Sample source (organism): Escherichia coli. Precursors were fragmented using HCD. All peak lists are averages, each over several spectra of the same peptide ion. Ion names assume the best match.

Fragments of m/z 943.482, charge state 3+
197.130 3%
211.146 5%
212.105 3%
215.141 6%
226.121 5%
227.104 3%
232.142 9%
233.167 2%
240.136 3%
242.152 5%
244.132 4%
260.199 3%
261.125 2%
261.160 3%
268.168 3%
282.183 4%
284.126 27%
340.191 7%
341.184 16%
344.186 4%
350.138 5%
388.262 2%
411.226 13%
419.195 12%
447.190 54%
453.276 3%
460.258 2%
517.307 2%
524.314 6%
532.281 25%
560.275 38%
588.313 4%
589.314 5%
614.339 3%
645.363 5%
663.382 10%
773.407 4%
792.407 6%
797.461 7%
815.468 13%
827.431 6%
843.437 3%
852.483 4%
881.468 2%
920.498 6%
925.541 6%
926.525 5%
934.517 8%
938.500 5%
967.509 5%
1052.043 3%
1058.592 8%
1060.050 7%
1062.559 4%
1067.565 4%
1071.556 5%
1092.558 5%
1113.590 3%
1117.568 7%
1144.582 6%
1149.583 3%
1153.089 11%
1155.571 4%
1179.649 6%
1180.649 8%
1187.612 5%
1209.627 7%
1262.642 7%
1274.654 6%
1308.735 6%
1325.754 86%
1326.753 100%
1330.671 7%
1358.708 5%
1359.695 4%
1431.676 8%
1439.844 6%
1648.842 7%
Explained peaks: 232.142 (y2 +GR); 460.258 (y4 +LD); 588.313 (y5 +Q); 792.407 (y7 +GF); 920.498 (y8 +K); 1262.642 (y11 +NNN); 1648.842 (y14 +SWL); 881.468 (y15 2+ +I); 967.509 (y17 2+ +AT); 1060.050 (y19 2+ +GQ); 1117.568 (y20 2+ +D); 1153.089 (y21 2+ +A); 1209.627 (y22 2+ +I); 1330.671 (y24 2+ +LE); 282.183 (b3 +APL); 411.226 (b4 +E); 524.314 (b5 +I); 1067.565 (b11); 1180.649 (b12 +I); 1358.708 (y12-NH3); 1144.582 (y21-NH3 2+); 1359.695 (y12-NH3 isotope)
Best candidate: APLEIADGQATISWLNNNKGFQLDGR, probability 99%
Mods: none
Monoisotopic mass: 2827.4253 Da
Share of listed intensity explained: 19%
Bonds covered: 15 of 25
Protein: Intermembrane phospholipid transporter YhdP (yhdP, P46474)
Species: Escherichia coli